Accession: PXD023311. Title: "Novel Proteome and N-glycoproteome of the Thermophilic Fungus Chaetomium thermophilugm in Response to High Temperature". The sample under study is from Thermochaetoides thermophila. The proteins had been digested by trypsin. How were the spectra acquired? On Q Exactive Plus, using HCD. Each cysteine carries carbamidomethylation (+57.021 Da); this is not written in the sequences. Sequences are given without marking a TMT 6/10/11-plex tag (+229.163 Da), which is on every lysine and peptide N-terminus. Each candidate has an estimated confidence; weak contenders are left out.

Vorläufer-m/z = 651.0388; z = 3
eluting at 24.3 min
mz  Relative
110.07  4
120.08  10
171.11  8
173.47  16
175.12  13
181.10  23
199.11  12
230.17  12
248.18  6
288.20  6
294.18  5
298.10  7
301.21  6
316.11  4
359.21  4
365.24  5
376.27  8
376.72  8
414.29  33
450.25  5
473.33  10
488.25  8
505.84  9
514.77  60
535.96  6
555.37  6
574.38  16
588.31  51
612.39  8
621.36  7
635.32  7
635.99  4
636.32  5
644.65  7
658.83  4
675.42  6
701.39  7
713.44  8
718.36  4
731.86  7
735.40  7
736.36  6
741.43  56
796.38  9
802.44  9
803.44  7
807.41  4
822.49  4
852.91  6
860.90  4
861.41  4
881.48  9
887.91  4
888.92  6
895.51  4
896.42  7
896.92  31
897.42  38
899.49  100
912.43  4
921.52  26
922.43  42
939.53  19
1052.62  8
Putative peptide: AIPTEPTIPTIPSAASR
Confidence: firm, 99%
Elemental formula: C84[13C]4H148N21[15N]O27
Monoisotopic mass: 1950.0989 Da
Error: -2.2 ppm
Bond coverage: 10 of 16
Organism: Chaetomium thermophilum
Measured neutral mass: 1950.095 Da
Assignments:
int(PT-CO)	171.11
y1+	175.12
int(PT-H2O)	181.10
int(PT)	199.11
cleaved tag	230.17
b1+	301.21
b2+	414.29
y9++	450.25
y6+	588.31
b4+	612.39
y7+	701.39
a5+	713.44
b5+	741.43
y8+	802.44
y9-H2O+	881.48
y9+	899.49
b7-H2O+	921.52
b7+	939.53
b8+	1052.62